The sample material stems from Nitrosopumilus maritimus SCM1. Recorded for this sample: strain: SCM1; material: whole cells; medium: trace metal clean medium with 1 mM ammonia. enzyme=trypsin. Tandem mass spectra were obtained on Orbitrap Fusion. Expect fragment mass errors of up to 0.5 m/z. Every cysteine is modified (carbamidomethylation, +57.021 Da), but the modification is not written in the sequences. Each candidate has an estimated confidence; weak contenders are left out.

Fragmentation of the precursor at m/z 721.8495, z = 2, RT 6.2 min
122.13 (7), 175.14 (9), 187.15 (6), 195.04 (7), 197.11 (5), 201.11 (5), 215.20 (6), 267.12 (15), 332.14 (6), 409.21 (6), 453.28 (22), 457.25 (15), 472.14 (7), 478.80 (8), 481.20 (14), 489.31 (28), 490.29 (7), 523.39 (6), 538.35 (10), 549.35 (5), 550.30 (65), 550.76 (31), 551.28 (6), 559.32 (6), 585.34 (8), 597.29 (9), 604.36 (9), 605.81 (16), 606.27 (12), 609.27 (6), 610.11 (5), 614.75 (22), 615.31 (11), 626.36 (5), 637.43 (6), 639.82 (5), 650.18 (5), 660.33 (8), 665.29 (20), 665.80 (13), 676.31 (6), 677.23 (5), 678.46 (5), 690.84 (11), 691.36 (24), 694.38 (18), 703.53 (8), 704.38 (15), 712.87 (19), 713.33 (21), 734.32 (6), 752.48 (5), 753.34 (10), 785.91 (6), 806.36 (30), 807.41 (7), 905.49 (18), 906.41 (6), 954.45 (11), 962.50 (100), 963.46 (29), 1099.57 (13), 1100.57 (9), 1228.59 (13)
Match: ITEHGVDSDGASVR
Probability: 0.99
Mods: none; Formula: C58H95N19O24; Matched intensity: 64%; Bonds covered: 11 of 13; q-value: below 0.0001; From protein: Uncharacterized protein (Nmar_1462, A9A3U6); Position in protein: 40-53; Taxon: Nitrosopumilus maritimus; Neutral mass: 1441.684 Da; Order taken from the database: G10-S12
Labelled peaks:
m/z 175.14: y(1)
m/z 489.31: y(5)
m/z 604.36: y(6)
m/z 691.36: y(7)
m/z 806.36: y(8)
m/z 905.49: y(9)
m/z 962.50: y(10)
m/z 1099.57: y(11)
m/z 550.30: y(11)(2+)
m/z 1228.59: y(12)
m/z 614.75: y(12)(2+)
m/z 665.29: y(13)(2+)
m/z 215.20: b(2)
m/z 481.20: b(4)
m/z 538.35: b(5)
m/z 637.43: b(6)
m/z 752.48: b(7)
m/z 954.45: b(9)
m/z 585.34: b(12)(2+)
m/z 605.81: y(12)-H2O(2+)
m/z 197.11: b(2)-H2O
m/z 734.32: b(7)-H2O
m/z 187.15: a(2)
m/z 609.27: a(6)
m/z 453.28: a(4) or y(9)(2+)
m/z 712.87: p-H2O(2+)
m/z 490.29: y(5) M+1
m/z 807.41: y(8) M+1
m/z 906.41: y(9) M+1
m/z 963.46: y(10) M+1
m/z 1100.57: y(11) M+1